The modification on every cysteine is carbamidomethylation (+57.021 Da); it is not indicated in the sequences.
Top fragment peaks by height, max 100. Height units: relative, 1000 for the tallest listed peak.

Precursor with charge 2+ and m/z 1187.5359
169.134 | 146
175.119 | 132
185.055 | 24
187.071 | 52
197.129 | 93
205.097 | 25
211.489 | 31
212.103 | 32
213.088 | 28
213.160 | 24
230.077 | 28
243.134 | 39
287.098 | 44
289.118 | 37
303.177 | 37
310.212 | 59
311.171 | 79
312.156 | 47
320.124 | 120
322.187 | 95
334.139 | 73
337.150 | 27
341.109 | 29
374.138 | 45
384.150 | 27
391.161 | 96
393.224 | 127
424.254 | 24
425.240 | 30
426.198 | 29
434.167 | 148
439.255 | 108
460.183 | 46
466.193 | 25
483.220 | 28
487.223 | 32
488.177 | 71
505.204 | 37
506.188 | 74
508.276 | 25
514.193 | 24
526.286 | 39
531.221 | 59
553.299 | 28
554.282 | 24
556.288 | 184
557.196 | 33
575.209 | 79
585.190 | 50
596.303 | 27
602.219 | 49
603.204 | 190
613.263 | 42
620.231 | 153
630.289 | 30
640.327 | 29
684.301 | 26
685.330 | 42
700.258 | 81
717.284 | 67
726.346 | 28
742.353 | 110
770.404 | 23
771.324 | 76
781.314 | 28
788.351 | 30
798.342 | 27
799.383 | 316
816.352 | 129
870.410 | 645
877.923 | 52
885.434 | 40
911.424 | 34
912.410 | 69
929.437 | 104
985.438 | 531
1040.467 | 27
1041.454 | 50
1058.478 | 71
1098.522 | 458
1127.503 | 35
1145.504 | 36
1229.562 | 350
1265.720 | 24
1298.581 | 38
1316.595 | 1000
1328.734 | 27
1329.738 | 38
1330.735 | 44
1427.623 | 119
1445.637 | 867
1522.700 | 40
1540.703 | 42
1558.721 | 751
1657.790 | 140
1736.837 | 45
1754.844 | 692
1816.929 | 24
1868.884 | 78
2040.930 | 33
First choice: DAFGDNPVLESMLDAGGEYAFR
Estimated confidence: 0.99
Next best: -
Mods: none
Elemental formula: C104H152N26O36S
Calculated mass: 2373.0583 Da
Precursor mass error: -0.5 ppm
Matched intensity: 84%
Backbone bonds with an ion: 19 of 21
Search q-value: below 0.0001
Protein: Glutamate synthase [NADPH] large chain (gltB1, Q0K672)
Residues: 816-837
Order not shown by the fragments: D1-A2, A15-G16
Peak labels: y12 1316.595; y13 1445.637; y14 1558.721; y16 1754.844; y8 870.410; y9 985.438; y10 1098.522; y11 1229.562; b6-NH3 603.204; y4 556.288; b6 620.231; internal-FGDN 434.167; internal-PV-CO 169.134; y15 1657.790; y1 175.119; b8 816.352; y3 393.224; internal-FGD 320.124; y13-H2O 1427.623; y6 742.353; internal-PVLE 439.255; b9 929.437; b4 391.161; y2 322.187; internal-PV 197.129; b7-NH3 700.258; internal-NPV 311.171; y17 1868.884; b5 506.188; b3 334.139; b10 1058.478; b5-H2O 488.177; b9-NH3 912.410; b7 717.284; internal-PVL 310.212; b2 187.071; y16^2+ 877.923; b10-NH3 1041.454; b6-H2O 602.219; y16-H2O 1736.837; internal-GDN 287.098; y14-H2O 1540.703; y5 685.330; internal-PVLES 526.286; internal-LE 243.134; y12-H2O 1298.581; b11 1145.504; b11-H2O 1127.503; b9-H2O 911.424; y19 2040.930; internal-NP 212.103; internal-DNPV 426.198; internal-DN 230.077; internal-GDNP 384.150; b8-H2O 798.342; b10-H2O 1040.467; internal-FG 205.097; internal-NPVL 424.254; internal-VL 213.160

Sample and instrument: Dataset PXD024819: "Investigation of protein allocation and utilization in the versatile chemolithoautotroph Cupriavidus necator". Sample source (organism): Cupriavidus necator H16. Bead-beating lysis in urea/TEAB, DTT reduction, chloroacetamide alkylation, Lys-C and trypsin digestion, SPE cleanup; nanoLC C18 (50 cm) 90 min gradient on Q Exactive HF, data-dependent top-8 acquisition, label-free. Sample conditions: strain: H16 (DSM 428); genome: GCA_000009285.2; material: whole cells; setting: chemostat steady state; medium: minimal medium, ammonium limitation (fructose carbon source); dilution rate: 0.25 per hour. The peptides result from digestion with trypsin. Spectra were acquired by HCD fragmentation; the instrument was Q Exactive HF.